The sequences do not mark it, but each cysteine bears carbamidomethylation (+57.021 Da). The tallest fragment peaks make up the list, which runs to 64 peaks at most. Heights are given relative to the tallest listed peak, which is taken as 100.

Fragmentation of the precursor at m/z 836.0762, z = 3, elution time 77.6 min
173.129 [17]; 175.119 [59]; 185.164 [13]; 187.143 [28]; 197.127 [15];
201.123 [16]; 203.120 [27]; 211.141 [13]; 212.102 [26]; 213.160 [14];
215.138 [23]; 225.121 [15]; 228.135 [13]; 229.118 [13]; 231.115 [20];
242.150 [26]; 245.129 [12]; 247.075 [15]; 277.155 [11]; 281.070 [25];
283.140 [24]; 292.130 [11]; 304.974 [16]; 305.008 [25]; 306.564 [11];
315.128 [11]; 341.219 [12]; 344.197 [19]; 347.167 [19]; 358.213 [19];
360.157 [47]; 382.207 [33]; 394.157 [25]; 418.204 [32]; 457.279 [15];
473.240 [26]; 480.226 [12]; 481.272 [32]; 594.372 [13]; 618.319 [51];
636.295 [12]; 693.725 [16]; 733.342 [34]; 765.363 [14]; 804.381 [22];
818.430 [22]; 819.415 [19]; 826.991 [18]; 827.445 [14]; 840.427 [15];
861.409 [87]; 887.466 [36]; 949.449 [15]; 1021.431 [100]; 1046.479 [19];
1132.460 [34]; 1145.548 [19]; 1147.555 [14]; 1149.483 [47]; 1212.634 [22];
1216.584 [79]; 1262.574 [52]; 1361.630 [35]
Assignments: 175.119 -> y1; 347.167 -> y3; 418.204 -> y4; 618.319 -> y6; 733.342 -> y7; 804.381 -> y8; 1021.431 -> y10; 1149.483 -> y11; 1262.574 -> y12; 1361.630 -> y13; 231.115 -> b2; 360.157 -> b3; 473.240 -> b4; 636.295 -> b5; 861.409 -> b7; 1046.479 -> b9; 1145.548 -> b10; 1132.460 -> y11-NH3; 203.120 -> a2; 173.129 -> internal SL-CO; 185.164 -> internal VL-CO; 201.123 -> internal SL; 212.102 -> internal PN; 213.160 -> internal VL; 242.150 -> internal LQ; 277.155 -> internal IY; 283.140 -> internal PNA; 292.130 -> internal YQ; 341.219 -> internal VLQ; 382.207 -> internal PNAV; 481.272 -> internal PNAVV
Top hit: VMEIYQPNAVVLQCGADSLAGDR
Conf.: 99%
Error: +3.0 ppm | Cleavages seen: 16 of 22 | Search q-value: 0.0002 | Measured neutral mass: 2505.207 Da | Order not shown by the fragments: V1-M2, Q6-P7, N8-A9, C14-G15, S18-L19, G21-D22

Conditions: The digestion used trypsin. The fragmentation method was HCD, and the measurements were made on Q Exactive HF-X.